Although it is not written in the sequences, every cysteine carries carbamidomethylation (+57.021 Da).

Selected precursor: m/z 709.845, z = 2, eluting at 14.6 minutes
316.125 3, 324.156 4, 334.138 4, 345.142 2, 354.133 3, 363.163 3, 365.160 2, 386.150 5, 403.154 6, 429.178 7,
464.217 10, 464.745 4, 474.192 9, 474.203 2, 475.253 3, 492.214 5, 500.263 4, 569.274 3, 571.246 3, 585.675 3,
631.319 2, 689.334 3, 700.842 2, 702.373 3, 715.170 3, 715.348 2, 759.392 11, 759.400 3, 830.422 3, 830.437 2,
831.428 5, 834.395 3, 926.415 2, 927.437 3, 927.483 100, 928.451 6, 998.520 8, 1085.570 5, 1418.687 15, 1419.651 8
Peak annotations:
475.253 y5
702.373 y8 +AGV
759.400 y9 +G
830.437 y10 +A
927.483 y11 +P
998.520 y12 +A
1085.570 y13 +S
334.138 b3 +EGF
492.214 b5 +SA
316.125 b3-H2O
403.154 b4-H2O
474.203 b5-H2O
571.246 b6-H2O
464.217 a5
700.842 prec-H2O++
1418.687 prec
Top hit: EGFSAPAGAGVDAAAK
Estimated confidence: very likely, 90%
Elemental formula: C61H95N17O22 | Theoretical neutral mass: 1417.6838 Da | Explained intensity: 64% | Bond coverage: 7 of 15 | Protein's organism: Caulobacter vibrioides | Precursor neutral mass: 1417.675 Da

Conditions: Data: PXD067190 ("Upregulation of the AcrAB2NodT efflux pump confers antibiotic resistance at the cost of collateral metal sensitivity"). Material from Caulobacter vibrioides was analysed. Exponential cultures treated 1 h with 190 µM CuSO4, fixed in paraformaldehyde, lysed by cell disruption with SDS; FASP digestion; nanoElute C18 nano-LC on timsTOF Pro with PASEF acquisition. The sample was digested using trypsin. For these measurements the instrument was timsTOF Pro.